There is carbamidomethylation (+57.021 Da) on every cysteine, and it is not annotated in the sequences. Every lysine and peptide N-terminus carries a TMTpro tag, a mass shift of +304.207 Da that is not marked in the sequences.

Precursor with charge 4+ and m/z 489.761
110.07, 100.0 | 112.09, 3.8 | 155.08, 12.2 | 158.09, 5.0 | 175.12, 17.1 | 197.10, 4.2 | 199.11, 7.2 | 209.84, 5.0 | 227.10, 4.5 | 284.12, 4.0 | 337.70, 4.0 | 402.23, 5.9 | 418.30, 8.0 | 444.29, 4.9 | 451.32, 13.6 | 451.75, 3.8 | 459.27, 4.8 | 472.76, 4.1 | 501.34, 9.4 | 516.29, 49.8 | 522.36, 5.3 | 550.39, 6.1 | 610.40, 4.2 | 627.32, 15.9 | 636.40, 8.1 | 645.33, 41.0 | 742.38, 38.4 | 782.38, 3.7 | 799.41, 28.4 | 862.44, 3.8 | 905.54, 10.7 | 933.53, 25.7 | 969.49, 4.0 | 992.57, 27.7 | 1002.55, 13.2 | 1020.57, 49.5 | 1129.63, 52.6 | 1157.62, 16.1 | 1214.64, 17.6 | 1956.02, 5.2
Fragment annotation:
| m/z | ion |
|---|---|
| 110.07 | immonium H |
| 112.09 | immonium R-NH3 |
| 155.08 | int(GP) |
| 158.09 | y1-NH3 |
| 175.12 | y1 |
| 199.11 | int(PE-CO) |
| 227.10 | int(PE) |
| 284.12 | int(GPE) |
| 459.27 | y4 |
| 516.29 | y5 |
| 627.32 | y6-H2O |
| 645.33 | y6 |
| 742.38 | y7 |
| 782.38 | y8-NH3 |
| 799.41 | y8 |
| 905.54 | a5 |
| 933.53 | b5 |
| 992.57 | a6 |
| 1002.55 | b6-H2O |
| 1020.57 | b6 |
| 1129.63 | a7 |
| 1157.62 | b7 |
| 1214.64 | b8 |
| 1956.02 | p |
Interpretation: RLETESHGPEGGNLR (99%)
PTMs: only the fixed ones
Monoisotopic mass: 1955.0145 Da
Cleavages seen: 8 of 14
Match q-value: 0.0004
Protein match: Small VCP/p97-interacting protein (SVIP, A0A9F2R5X2)
Position in protein: 63-77
Protein's organism: Python bivittatus
Residues the ladder does not order: R1-E5, G12-L14

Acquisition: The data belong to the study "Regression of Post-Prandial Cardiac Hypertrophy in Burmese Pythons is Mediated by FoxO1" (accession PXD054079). Sample species: Python bivittatus. Conditions of this sample: material: heart ventricle tissue; mixed: pooled feeding timepoints (TMT multiplex). The proteins underwent trypsin digestion. The instrument used was Q Exactive HF-X. The peak lists were processed by MaxQuant, which moves fragments of known charge to their 1+ m/z.